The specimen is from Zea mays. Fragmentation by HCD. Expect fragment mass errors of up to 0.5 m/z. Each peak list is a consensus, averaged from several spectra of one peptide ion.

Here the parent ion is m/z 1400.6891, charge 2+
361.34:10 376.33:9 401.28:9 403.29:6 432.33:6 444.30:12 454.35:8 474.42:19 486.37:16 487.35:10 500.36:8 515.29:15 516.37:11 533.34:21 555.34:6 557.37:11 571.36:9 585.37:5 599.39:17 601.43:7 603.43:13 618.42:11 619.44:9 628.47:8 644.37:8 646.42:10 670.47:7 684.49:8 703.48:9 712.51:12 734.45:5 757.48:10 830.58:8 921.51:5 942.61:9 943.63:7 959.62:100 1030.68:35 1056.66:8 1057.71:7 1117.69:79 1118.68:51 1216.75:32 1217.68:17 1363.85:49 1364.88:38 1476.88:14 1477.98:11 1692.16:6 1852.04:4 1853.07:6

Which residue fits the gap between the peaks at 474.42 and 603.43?
Gap of 129.01 observed, consistent with residue mass 129.04 for glutamate (E).

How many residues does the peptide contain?
Number of residues: 27.

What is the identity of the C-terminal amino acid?
Lysine [K].

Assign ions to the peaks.
- y(3), 361.34
- y(4), 474.42
- y(5), 603.43
- y(9), 959.62
- y(10), 1030.68
- y(11), 1117.69
- y(12), 1216.75
- y(13), 1363.85
- y(14), 1476.88
- y(16), 1692.16
- y(17), 1852.04
- b(6), 533.34
- b(7), 646.42
- y(5)-H2O, 585.37
- y(9)-NH3, 942.61
- b(6)-H2O, 515.29
- b(7)-H2O, 628.47
- a(7), 618.42
- a(10), 921.51
- y(9)-NH3 isotope, 943.63
- y(11) isotope, 1118.68
- y(12) isotope, 1217.68
- y(13) isotope, 1364.88
- y(14) isotope, 1477.98
- y(17) isotope, 1853.07

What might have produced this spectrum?
GAAEGFISTDC[Carbamidomethyl]SQIFVSAPTASELLTK
Match confidence: secure, 99%
Alternatives: n/a

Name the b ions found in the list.
b6 and b7.

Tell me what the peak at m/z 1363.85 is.
m/z 1363.85 corresponds to y(13), i.e. the last 13 residues (FVSAPTASELLTK), charge 1+.